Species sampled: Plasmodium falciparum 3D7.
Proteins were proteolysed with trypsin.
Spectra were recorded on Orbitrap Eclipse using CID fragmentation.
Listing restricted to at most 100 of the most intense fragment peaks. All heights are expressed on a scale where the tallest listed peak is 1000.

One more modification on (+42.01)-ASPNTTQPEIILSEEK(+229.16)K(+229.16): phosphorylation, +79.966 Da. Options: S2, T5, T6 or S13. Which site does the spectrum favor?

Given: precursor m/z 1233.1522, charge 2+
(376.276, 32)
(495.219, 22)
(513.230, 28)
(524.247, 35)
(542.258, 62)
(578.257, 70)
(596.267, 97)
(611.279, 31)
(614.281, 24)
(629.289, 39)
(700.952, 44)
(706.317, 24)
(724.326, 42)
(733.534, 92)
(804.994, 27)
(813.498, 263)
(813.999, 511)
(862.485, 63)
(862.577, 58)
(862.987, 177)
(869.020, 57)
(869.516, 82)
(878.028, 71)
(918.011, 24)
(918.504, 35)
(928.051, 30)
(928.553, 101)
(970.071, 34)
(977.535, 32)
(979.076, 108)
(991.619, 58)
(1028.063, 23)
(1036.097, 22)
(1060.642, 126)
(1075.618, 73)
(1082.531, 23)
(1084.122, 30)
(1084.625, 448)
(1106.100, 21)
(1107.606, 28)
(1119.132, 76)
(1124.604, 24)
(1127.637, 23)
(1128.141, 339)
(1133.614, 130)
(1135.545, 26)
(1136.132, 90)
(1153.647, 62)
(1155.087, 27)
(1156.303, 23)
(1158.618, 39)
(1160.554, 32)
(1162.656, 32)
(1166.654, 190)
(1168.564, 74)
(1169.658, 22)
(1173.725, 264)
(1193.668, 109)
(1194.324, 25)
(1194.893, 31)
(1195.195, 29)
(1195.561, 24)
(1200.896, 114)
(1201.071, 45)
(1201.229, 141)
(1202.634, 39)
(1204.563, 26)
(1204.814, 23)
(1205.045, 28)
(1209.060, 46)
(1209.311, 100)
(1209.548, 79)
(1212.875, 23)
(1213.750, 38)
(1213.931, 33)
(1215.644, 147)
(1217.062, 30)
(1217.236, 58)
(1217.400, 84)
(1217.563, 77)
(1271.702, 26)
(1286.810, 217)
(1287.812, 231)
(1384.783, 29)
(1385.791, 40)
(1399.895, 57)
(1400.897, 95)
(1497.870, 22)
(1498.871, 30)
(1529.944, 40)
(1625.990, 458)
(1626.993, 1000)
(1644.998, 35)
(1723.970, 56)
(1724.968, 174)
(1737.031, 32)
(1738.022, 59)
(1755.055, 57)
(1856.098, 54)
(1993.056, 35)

The peptide is (+42.01)-ASPNTTQPEIILS(+79.97)EEK(+229.16)K(+229.16); the site is S13. For y10^2 at 862.485, y5 at 1158.618 and y10 at 1723.970, S13 gives a match and placement on T6 gives none. y10^2 at 862.485, y5 at 1158.618 and y10 at 1723.970: consistent with S13, not with T5. Modification at S13 explains y10^2 at 862.485, y5 at 1158.618 and y10 at 1723.970; modification at S2 does not.

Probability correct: 0.99
Marked peaks:
376.28: y1
495.22: b5-H2O
513.23: b5
542.26: internal-PNTTQ
596.27: b6-H2O
614.28: b6
724.33: b7-H2O
733.53: y2
813.50: y10-H3PO4^2
814.00: y10-H3PO4^2 isotope
862.49: y10^2
862.58: y3
918.01: y11-NH3^2
928.05: y12-H3PO4^2
991.62: y4
1060.64: y5-H3PO4
1084.12: y15-H3PO4^2
1124.60: y15-NH3^2
1127.64: y16-H3PO4^2
1158.62: y5
1173.73: y6-H3PO4
1271.70: y6
1286.81: y7-H3PO4
1287.81: y7-H3PO4 isotope
1384.78: y7
1385.79: y7 isotope
1399.90: y8-H3PO4
1400.90: y8-H3PO4 isotope
1497.87: y8
1498.87: y8 isotope
1625.99: y10-H3PO4
1723.97: y10